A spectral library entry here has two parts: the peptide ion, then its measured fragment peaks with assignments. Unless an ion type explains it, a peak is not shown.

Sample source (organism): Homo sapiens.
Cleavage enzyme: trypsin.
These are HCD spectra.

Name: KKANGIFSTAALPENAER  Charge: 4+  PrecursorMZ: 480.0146
120.082 | 20 "imm(F)" / 129.103 | 4 "b2²⁺" / 175.120 | 16 "y1"
199.109 | 10 "internal PE-CO" / 227.104 | 7 "internal PE" / 341.149 | 5 "internal PEN"
349.663 | 3 "y6-NH3²⁺" / 358.175 | 51 "y6²⁺" / 375.201 | 4 "y3"
465.268 | 5 "b9-H2O²⁺" / 472.220 | 6 "y4-NH3" / 489.245 | 32 "y4"
500.785 | 7 "b10-H2O²⁺" / 509.793 | 8 "b10²⁺" / 545.311 | 12 "b11²⁺"
600.277 | 5 "y5-H2O" / 612.393 | 6 "b6" / 618.289 | 27 "y5"
698.317 | 5 "y6-NH3" / 715.342 | 100 "y6" / 759.455 | 4 "b7"
1089.616 | 6 "b11"
Est. probability: 99%

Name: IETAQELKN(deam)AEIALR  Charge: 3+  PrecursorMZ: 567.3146
175.120 | 12 "y1" / 215.139 | 56 "a2" / 243.135 | 28 "b2"
359.241 | 8 "y3" / 430.192 | 8 "internal ETAQ" / 472.325 | 17 "y4"
601.366 | 13 "y5" / 634.849 | 20 "y11-NH3²⁺" / 643.355 | 19 "y11²⁺"
672.402 | 18 "y6" / 678.878 | 19 "y12²⁺" / 729.402 | 100 "y13²⁺"
784.916 | 33 "y14-H2O²⁺" / 787.429 | 42 "y7" / 793.924 | 62 "y14²⁺"
915.531 | 46 "y8" / 1028.611 | 21 "y9" / 1157.660 | 15 "y10"
Est. probability: 99%

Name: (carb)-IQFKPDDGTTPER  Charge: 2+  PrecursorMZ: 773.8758
101.071 | 12 "imm(Q)" / 120.080 | 3 "imm(F)" / 129.102 | 39 "a1"
157.097 | 8 "b1" / 175.118 | 6 "y1" / 248.138 | 2 "internal QF-CO"
268.129 | 3 "b2-NH3" / 276.133 | 3 "internal QF" / 276.169 | 25 "internal FK"
285.154 | 43 "b2" / 384.185 | 3 "y3-NH3" / 401.212 | 5 "y3"
404.227 | 5 "a3" / 432.221 | 6 "b3" / 494.220 | 3 "y9²⁺"
558.268 | 8 "y10²⁺" / 631.803 | 3 "y11²⁺" / 632.306 | 4 "y11²⁺+i"
660.328 | 19 "y6" / 686.824 | 6 "b12²⁺" / 695.830 | 6 "y12²⁺"
765.363 | 12 "parent-NH3²⁺" / 987.434 | 100 "y9" / 1115.530 | 11 "y10"
1262.595 | 11 "y11"
Est. probability: 99%

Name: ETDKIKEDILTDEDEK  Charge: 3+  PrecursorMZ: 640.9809
129.102 | 40 "y1-H2O" / 130.086 | 12 "y1-NH3" / 147.113 | 17 "y1"
201.123 | 13 "internal DI-CO" / 203.102 | 7 "a2" / 217.082 | 6 "internal TD"
229.117 | 9 "internal DI" / 244.128 | 7 "internal DK" / 258.145 | 40 "y2-H2O"
276.154 | 24 "y2" / 342.203 | 12 "internal DIL" / 456.209 | 12 "b4-H2O"
471.231 | 30 "b8-H2O²⁺" / 486.254 | 12 "internal IKED" / 520.224 | 15 "y4"
527.775 | 20 "b9-H2O²⁺" / 569.291 | 36 "b5-H2O" / 634.974 | 26 "parent-H2O³⁺"
635.242 | 12 "y5" / 736.297 | 100 "y6" / 788.396 | 6 "y13²⁺"
845.920 | 7 "y14²⁺" / 846.424 | 10 "y14²⁺+i" / 849.379 | 66 "y7"
941.462 | 14 "b8-H2O" / 1054.538 | 6 "b9-H2O" / 1077.489 | 7 "y9"
Est. probability: 99%